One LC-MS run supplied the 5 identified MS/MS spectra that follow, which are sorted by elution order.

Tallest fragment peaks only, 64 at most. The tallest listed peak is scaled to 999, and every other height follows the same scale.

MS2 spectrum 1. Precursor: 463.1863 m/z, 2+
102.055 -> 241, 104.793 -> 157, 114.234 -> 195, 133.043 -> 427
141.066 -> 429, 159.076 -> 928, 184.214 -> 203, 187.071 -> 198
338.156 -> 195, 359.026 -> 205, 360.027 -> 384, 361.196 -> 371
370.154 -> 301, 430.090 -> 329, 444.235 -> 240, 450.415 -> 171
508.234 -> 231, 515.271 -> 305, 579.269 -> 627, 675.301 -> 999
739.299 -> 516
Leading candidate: GEC(cam)AM(ox)WR
P(correct): 0.99
Alternative assignments: none found
Assignments: 102.055 imm(E) | 133.043 imm(C(cam)) | 159.076 a2 | 187.071 b2 | 338.156 y5-CH4SO^2+ | 361.196 y2 | 370.154 y5^2+ | 444.235 y3-CH4SO | 508.234 y3 | 515.271 y4-CH4SO | 579.269 y4 | 675.301 y5-CH4SO | 739.299 y5

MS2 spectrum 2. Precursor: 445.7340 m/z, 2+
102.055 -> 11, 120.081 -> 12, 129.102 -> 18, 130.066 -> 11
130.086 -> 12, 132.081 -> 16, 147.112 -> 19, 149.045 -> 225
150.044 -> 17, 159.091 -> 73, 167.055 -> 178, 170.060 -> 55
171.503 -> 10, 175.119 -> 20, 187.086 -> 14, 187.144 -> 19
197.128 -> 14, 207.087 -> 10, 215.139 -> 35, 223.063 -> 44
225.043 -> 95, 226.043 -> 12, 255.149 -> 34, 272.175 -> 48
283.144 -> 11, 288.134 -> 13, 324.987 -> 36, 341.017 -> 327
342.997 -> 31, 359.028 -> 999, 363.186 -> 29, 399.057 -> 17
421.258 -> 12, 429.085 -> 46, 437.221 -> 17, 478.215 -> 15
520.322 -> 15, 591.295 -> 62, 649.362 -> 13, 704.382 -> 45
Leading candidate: WLLDSEK
P(correct): 0.90
Alternative assignments: none found
Assignments: 102.055 imm(E) | 129.102 y1-H2O | 130.086 y1-NH3 | 147.112 y1 | 159.091 imm(W) | 272.175 a2 | 363.186 y3 | 437.221 precursor-NH3^2+ | 478.215 y4 | 591.295 y5 | 704.382 y6

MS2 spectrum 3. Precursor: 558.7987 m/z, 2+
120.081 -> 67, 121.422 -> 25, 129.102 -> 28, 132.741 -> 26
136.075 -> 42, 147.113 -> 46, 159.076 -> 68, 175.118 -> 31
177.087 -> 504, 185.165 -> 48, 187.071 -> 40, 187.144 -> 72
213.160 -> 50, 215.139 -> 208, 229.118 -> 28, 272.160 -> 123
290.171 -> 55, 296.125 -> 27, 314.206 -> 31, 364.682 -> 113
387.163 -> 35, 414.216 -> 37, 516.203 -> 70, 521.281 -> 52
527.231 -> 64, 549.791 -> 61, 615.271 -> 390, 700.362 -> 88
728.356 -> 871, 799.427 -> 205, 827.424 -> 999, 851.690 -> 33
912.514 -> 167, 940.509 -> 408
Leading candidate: RDDEVIVLTG
P(correct): 0.99
Alternative assignments: none found
Assignments: 159.076 y2-H2O | 177.087 y2 | 185.165 int. VI-CO | 187.144 int. LT-CO | 213.160 int. VI | 215.139 int. LT | 229.118 int. EV | 272.160 y3-H2O | 290.171 y3 | 314.206 int. VLT | 364.682 b6^2+ | 387.163 b3 | 414.216 b7^2+ | 516.203 b4 | 521.281 b9^2+ | 549.791 precursor-H2O^2+ | 615.271 b5 | 700.362 a6 | 728.356 b6 | 799.427 a7 | 827.424 b7 | 912.514 a8 | 940.509 b8

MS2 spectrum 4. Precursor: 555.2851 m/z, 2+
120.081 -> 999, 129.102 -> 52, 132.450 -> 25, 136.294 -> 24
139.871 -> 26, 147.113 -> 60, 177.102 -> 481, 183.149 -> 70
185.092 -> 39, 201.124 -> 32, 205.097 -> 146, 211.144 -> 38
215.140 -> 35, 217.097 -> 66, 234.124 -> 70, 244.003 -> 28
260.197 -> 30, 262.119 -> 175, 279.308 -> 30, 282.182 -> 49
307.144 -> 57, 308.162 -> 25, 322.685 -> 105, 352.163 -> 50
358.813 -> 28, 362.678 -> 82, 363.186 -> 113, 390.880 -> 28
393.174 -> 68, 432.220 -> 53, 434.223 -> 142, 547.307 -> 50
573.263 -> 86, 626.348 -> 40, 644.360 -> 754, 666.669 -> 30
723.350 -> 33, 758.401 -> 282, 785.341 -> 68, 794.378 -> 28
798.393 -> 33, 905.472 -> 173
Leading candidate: GFFNPIASEK
P(correct): 0.99
Alternative assignments: none found
Assignments: 120.081 imm(F) | 129.102 y1-H2O | 147.113 y1 | 177.102 a2 | 183.149 int. PI-CO | 205.097 b2 | 211.144 int. PI | 234.124 int. FN-CO | 262.119 int. FN | 282.182 int. PIA | 322.685 y6^2+ | 352.163 b3 | 363.186 y3 | 434.223 y4 | 547.307 y5 | 626.348 y6-H2O | 644.360 y6 | 758.401 y7 | 905.472 y8

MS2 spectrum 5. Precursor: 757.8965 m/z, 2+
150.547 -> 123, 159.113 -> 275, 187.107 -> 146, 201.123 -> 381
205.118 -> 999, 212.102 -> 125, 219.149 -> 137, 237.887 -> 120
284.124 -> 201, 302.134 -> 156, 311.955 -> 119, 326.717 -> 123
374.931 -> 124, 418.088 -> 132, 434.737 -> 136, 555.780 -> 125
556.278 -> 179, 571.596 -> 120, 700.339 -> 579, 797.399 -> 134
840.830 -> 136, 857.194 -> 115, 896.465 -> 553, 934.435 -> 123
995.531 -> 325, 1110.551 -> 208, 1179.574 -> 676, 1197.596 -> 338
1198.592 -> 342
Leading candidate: VFQTHSPVVDSISV
P(correct): 0.99
Alternative assignments: none found
Assignments: 187.107 y2-H2O | 201.123 int. SI | 205.118 y2 | 219.149 a2 | 284.124 int. VDS-H2O | 302.134 int. VDS | 555.780 b10^2+ | 700.339 b6 | 797.399 b7 | 896.465 b8 | 995.531 b9 | 1110.551 b10 | 1179.574 b11-H2O | 1197.596 b11 | 1198.592 b11 iso1

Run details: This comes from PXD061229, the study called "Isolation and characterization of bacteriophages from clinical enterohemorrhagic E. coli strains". Phages purified on CsCl gradient, dialyzed, acetone precipitated, urea denatured, reduced/alkylated, C18 SPE cleanup, overnight trypsin digestion; nano-LC on C18 EasySpray column, 90 min gradient, DDA on Orbitrap Fusion Lumos. Sample details: organism: Escherichia phage; strain: phi315; material: CsCl-purified phage particles; shiga toxin gene: absent. The protein sample was treated with trypsin for digestion. Tandem mass spectra were obtained on Orbitrap Fusion Lumos by means of HCD fragmentation.